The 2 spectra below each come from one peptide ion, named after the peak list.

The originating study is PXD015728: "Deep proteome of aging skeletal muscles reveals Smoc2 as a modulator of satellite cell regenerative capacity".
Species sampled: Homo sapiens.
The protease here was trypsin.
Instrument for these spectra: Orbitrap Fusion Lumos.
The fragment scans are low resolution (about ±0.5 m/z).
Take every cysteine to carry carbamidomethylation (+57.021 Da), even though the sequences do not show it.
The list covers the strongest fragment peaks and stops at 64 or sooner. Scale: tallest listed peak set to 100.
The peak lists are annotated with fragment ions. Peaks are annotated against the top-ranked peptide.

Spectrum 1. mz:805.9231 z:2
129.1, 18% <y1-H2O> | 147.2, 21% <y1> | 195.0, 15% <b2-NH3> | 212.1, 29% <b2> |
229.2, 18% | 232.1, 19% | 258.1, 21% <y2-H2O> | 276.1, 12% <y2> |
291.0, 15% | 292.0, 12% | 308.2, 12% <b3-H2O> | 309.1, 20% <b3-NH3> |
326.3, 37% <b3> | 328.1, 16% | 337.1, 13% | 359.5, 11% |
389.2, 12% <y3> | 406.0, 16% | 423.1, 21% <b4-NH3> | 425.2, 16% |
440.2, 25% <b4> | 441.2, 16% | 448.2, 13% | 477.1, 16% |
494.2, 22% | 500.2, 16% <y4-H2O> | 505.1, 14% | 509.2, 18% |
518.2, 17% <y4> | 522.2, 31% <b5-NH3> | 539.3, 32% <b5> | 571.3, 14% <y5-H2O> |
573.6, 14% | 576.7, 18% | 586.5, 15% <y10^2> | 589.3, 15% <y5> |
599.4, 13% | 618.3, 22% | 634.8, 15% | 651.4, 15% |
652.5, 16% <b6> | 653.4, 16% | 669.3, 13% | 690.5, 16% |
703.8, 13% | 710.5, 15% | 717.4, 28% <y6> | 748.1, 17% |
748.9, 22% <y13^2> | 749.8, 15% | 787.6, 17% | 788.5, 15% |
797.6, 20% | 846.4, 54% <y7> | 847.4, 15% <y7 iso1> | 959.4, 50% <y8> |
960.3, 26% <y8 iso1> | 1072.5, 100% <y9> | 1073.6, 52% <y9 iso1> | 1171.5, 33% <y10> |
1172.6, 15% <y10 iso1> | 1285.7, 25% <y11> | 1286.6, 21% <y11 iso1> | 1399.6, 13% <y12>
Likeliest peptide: NPNNVLIEQAELEK - very strong

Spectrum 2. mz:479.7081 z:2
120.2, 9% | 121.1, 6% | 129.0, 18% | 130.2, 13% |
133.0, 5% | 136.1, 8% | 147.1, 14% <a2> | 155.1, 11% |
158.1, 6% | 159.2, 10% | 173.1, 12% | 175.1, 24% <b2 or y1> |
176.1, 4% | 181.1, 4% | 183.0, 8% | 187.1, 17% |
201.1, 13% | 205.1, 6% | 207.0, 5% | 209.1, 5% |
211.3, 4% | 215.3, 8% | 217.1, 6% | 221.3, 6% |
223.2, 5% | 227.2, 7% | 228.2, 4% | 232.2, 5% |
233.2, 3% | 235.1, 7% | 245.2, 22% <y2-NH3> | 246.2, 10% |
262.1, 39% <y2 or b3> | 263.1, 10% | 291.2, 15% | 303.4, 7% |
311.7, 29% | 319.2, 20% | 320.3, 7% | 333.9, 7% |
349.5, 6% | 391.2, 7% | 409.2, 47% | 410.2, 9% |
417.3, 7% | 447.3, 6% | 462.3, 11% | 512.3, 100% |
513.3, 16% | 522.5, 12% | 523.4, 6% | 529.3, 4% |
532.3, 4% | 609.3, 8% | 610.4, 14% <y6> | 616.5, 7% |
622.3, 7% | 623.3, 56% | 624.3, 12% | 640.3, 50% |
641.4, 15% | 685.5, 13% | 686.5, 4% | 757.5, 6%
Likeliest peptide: SSSSSSSSSR - strong